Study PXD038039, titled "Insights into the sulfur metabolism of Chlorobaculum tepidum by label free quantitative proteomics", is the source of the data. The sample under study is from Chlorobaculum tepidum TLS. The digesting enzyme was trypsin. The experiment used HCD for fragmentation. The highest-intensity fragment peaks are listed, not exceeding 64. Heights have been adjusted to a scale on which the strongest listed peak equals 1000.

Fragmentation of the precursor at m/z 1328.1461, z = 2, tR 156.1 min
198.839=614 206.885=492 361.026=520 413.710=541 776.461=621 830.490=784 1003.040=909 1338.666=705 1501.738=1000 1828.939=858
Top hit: ELNNENIDVIYYTDEPQVFIAR 60%
Explained peaks: y(7) 830.490 | y(11) 1338.666 | y(12) 1501.738 | y(15) 1828.939